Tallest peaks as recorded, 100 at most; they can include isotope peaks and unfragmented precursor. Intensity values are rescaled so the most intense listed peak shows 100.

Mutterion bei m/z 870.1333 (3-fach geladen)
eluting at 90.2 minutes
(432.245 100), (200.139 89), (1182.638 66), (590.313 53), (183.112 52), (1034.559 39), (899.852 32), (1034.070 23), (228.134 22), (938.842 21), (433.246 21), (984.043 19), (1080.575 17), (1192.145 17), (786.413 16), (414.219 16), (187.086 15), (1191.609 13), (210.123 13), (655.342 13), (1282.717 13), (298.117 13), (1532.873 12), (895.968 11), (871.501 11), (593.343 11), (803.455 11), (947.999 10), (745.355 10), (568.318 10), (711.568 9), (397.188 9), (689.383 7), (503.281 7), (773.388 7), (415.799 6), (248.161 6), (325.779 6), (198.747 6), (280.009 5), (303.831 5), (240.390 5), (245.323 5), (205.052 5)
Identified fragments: 248.16 y2, 432.25 y4, 503.28 y5, 590.31 y6, 689.38 y7, 1182.64 y12, 1034.07 y20++, 228.13 b2, 414.22 b3, 210.12 b2-H2O, 397.19 b3-NH3, 655.34 b11-H2O++, 773.39 b13-H2O++, 1080.58 b20-NH3++, 200.14 a2, 433.25 y4 M+1
Top hit: QVWQTASLYHLVHTAALVSAPSTK
Probability: 0.90
Formula: C119H186N32O34; Calculated monoisotopic mass: 2607.3809 Da; Error: -1.1 ppm; Explained intensity: 55%; Bonds covered: 9 of 23; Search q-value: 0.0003; Precursor neutral mass: 2607.378 Da; Residues the ladder does not order: Q1-V2, T5-V12, H13-L17, P21-S22, T23-K24

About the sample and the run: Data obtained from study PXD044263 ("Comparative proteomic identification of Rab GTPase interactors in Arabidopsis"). The material is from Arabidopsis thaliana. Experimental condition: strain: Col-0; material: roots; treatment: naphthyl acetic acid; dose: 5 µM; time: 3 days after treatment (17 days growth); medium: 0.3x Murashige and Skoog, 1% sucrose, liquid; extract: anti-GFP co-immunoprecipitation of crosslinked microsomes. Digestion: trypsin. Instrument for these spectra: Q Exactive.